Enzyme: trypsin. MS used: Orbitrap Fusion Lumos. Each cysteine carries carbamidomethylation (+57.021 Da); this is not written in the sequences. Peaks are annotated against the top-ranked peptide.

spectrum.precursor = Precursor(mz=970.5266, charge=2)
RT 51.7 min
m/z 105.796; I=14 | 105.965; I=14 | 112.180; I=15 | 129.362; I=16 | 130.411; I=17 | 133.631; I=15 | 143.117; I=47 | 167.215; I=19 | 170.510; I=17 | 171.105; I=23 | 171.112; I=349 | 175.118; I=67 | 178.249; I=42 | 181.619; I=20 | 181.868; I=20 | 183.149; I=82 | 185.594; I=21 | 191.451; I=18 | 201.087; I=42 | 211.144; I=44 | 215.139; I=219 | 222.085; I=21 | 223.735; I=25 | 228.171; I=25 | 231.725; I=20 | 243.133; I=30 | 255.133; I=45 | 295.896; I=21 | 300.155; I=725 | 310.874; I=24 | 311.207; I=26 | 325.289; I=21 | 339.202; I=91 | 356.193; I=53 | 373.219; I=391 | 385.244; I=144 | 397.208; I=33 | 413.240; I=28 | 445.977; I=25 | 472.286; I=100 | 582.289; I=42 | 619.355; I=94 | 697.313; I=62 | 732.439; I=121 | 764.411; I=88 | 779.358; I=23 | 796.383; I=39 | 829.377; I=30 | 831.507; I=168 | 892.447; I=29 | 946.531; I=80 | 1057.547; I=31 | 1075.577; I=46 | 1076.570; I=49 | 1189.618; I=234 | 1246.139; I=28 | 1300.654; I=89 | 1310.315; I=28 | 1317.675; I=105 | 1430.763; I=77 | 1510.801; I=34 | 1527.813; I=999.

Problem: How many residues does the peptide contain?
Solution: The peptide is 17 residues long.

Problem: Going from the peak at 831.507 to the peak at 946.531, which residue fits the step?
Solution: Subtraction gives 115.024, which matches the residue mass of aspartate (D) (115.027).

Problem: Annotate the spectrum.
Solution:
mz,ion
175.118,y1
373.219,y3
472.286,y4
619.355,y5
732.439,y6
831.507,y7
946.531,y8
1075.577,y9
1189.618,y10
1317.675,y11
1430.763,y12
1527.813,y13
764.411,y13(2+)
300.155,b3
413.240,b4
356.193,y3-17
1300.654,y11-17
385.244,a4
183.149,IP-28 internal
211.144,IP internal
339.202,PLQ internal
397.208,ADIP internal
582.289,PLQNE internal
697.313,PLQNED internal

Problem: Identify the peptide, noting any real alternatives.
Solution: IADIPLQNEDVLFVPTR - 99%